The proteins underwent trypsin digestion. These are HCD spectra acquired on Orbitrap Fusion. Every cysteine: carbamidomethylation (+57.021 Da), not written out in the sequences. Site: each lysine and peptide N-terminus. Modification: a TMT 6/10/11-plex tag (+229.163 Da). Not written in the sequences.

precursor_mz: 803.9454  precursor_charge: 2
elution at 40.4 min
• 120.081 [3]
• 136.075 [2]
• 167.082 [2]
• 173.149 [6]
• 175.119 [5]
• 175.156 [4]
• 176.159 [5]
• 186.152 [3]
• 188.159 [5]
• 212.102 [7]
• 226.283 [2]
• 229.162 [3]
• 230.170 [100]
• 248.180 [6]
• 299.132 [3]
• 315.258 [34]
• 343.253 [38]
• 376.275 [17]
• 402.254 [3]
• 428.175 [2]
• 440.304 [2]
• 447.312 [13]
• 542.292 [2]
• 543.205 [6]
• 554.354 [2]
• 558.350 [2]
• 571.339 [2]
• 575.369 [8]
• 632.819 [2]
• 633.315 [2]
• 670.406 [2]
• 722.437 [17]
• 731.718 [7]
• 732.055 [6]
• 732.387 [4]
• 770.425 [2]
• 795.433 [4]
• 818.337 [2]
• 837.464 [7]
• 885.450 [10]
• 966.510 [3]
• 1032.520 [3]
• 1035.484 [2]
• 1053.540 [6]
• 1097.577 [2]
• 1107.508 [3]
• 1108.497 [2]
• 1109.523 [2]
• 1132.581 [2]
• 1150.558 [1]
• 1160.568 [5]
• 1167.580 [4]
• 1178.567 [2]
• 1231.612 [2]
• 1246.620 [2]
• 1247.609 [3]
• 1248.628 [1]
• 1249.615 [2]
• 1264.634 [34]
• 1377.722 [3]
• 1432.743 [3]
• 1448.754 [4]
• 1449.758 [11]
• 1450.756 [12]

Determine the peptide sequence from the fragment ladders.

Given a precursor m/z of 803.9454 and a charge of 2+, the neutral mass equals 1605.876 Da.

The y series goes from the C-terminus, and its starting value is water plus a proton (19.018):
y1 376.275: +357.257 = K(+229.16)
y2 447.312: +71.037 = A
y3 575.369: +128.057 = Q
y4 722.437: +147.068 = F
y5 837.464: +115.027 = D
y6 966.510: +129.046 = E
y7 1053.540: +87.030 = S
y8 1167.580: +114.040 = N
y9 1264.634: +97.054 = P
Between the last y ion and the whole peptide (MH+): 342.25 = L/I with the terminal +229.16

b ions: N-terminus first, starting mass one proton (1.007):
b1 343.253: +342.246 = L/I with the terminal +229.16
b2 440.304: +97.051 = P
b3 554.354: +114.050 = N
b5 770.425: +216.071 = a mass that would fit D + T, or E + S
b6 885.450: +115.025 = D
b7 1032.520: +147.070 = F
b8 1160.568: +128.048 = Q
b9 1231.612: +71.044 = A
Spacing between the final b ion and MH+ minus water: 357.26 = K(+229.16)

Matched to LPNSEDFQAK, 1605.877 Da calc. The ladders do not distinguish L from I.

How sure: 0.99
Ion assignments: 120.081 F immonium; 212.102 int PN; 230.170 cleaved tag; 299.132 int PNS; 315.258 a1; 343.253 b1; 376.275 y1; 428.175 int PNSE; 440.304 b2; 447.312 y2; 543.205 int PNSED; 554.354 b3; 575.369 y3; 632.819 y9 2+; 633.315 y9 2+ M+1; 722.437 y4; 770.425 b5; 795.433 precursor-NH3 2+; 837.464 y5; 885.450 b6; 966.510 y6; 1032.520 b7; 1053.540 y7; 1132.581 a8; 1150.558 y8-NH3; 1160.568 b8; 1167.580 y8; 1231.612 b9; 1246.620 y9-H2O; 1247.609 y9-NH3; 1264.634 y9